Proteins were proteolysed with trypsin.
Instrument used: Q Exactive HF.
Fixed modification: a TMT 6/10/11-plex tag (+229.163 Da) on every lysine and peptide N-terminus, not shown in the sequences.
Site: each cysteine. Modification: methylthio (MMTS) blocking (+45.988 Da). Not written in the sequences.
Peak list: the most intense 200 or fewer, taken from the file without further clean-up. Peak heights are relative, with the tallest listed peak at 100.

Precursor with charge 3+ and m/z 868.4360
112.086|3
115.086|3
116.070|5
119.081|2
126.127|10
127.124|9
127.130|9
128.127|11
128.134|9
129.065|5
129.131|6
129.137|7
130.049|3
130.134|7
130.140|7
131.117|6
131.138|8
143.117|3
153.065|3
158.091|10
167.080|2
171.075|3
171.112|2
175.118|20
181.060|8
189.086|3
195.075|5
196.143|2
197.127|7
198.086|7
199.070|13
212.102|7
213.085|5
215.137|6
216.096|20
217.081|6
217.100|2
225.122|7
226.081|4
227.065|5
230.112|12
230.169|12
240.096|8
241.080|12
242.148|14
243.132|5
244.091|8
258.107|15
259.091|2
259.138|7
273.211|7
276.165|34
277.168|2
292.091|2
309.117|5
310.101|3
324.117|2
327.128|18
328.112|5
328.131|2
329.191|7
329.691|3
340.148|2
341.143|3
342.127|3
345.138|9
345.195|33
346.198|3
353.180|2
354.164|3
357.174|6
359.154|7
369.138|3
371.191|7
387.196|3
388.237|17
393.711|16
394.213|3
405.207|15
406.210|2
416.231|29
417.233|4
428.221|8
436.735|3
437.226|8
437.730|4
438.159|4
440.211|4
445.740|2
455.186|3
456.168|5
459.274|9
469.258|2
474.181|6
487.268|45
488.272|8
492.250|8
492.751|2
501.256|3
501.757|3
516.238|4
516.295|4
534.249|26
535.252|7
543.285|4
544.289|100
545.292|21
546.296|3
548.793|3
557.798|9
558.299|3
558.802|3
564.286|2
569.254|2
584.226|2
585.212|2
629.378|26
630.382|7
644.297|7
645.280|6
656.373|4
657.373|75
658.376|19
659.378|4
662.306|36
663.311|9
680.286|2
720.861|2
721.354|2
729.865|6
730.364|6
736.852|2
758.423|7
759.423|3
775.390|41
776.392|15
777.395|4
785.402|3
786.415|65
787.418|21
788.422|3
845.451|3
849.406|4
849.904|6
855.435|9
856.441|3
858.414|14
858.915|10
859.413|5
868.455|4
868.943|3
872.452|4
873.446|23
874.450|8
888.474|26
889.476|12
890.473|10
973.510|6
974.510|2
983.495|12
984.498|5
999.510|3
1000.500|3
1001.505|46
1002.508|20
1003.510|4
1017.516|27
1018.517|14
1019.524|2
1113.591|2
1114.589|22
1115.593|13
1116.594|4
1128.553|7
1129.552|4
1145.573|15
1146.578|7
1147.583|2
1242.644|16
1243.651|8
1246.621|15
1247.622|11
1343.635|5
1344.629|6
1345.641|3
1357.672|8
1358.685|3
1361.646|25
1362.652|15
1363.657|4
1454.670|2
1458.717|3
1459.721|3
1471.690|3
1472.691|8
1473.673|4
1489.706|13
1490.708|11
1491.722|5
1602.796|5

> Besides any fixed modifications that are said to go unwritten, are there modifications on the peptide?
No, none to report.

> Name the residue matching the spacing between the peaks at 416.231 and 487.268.
The residue mass of alanine (A) is 71.037, which matches the gap of 71.037.

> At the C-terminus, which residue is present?
R, arginine.

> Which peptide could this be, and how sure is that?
{"DAAGLESQLQDTQELLQEETR": 0.99}

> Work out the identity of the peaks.
544.289: b4, 657.373: b5, 786.415: b6, 1001.505: b8, 487.268: b3, 775.390: y6, 662.306: y5, 276.165: y2, 345.195: b1, 416.231: b2, 1017.516: y8, 888.474: y7, 629.378: a5, 534.249: y4, 1361.646: y11, 873.446: b7, 1114.589: b9, 787.418: b6 13C, 545.292: b4 13C, 1002.508: b8 13C, 216.096: SQ internal, 175.118: y1, 658.376: b5 13C, 327.128: ESQ-H2O internal, 388.237: a2, 1242.644: b10, 1246.621: y10, 258.107: QE internal, 405.207: y3, 1362.652: y11 13C, 776.392: y6 13C, 1145.573: y9, 1018.517: y8 13C, 242.148: QL internal, 1489.706: y12, 199.070: ES-H2O internal, 1115.593: b9 13C, 230.112: TQ internal, 983.495: b8-H2O, 241.080: EE-H2O internal, 230.169: intact tag, 889.476: y7 13C, 128.127: tag reporter, 1247.622: y10 13C, 1490.708: y12 13C, 126.127: tag reporter, 158.091: y1-NH3, 890.473: y7 13C2, 663.311: y5 13C, 127.130: tag reporter, 345.138: ESQ internal, 459.274: a3, 855.435: b7-H2O, 127.124: tag reporter, 128.134: tag reporter, 131.138: tag reporter, 1357.672: b11, 240.096: QE-H2O internal, 488.272: b3 13C, 244.091: QD internal, 1243.651: b10 13C, 874.450: b7 13C, 212.102: TQ-H2O internal, 371.191: QEL internal, 359.154: TQE internal, 225.122: LE-H2O internal, 198.086: SQ-H2O internal, 758.423: a6, 259.138: y2-NH3, 130.134: tag reporter, 129.137: tag reporter, 535.252: y4 13C, 630.382: a5 13C, 1146.578: y9 13C, 130.140: tag reporter, 644.297: y5-H2O, 1128.553: y9-NH3, 129.131: tag reporter, 645.280: y5-NH3, 357.174: LQD internal, 215.137: LE-CO internal, 973.510: a8, 217.081: ES internal, 474.181: DTQE internal, 1344.629: y11-NH3, 1491.722: y12 13C2, 243.132: LE internal, 984.498: b8-H2O 13C, 1602.796: y13, 1343.635: y11-H2O, 129.065: AG internal, 1003.510: b8 13C2, 1363.657: y11 13C2, 417.233: b2 13C, 516.295: a4, 516.238: y4-H2O, 777.395: y6 13C2, 1129.552: y9-NH3 13C, 1116.594: b9 13C2, 659.378: b5 13C2, 999.510: y8-H2O, 189.086: ES-CO internal, 856.441: b7-H2O 13C, 845.451: a7, 788.422: b6 13C2, 1471.690: y12-H2O, 143.117: GL-CO internal, 1345.641: y11-NH3 13C, 112.086: immonium R-NH3, 387.196: y3-H2O, 1458.717: b12, 546.296: b4 13C2, 346.198: b1 13C, 759.423: a6 13C, 1358.685: b11 13C, 1459.721: b12 13C, 341.143: TQE-H2O internal, 277.168: y2 13C, 564.286: y9-H2O^2, 974.510: a8 13C, 353.180: QEL-H2O internal, 217.100: SQ internal 13C, 328.131: ESQ-H2O internal 13C, 1019.524: y8 13C2, 469.258: b3-H2O, 259.091: EE internal, 1147.583: y9 13C2, 171.112: GL internal, 406.210: y3 13C

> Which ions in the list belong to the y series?
y1, y2, y3, y4, y5, y6, y7, y8, y9, y10, y11, y12 and y13.

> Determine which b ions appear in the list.
b1, b2, b3, b4, b5, b6, b7, b8, b9, b10, b11 and b12.

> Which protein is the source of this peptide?
Myosin-10 (Myh10, Q61879, Mus musculus), residues 1309 to 1329; number of other genes with the same peptide: 1.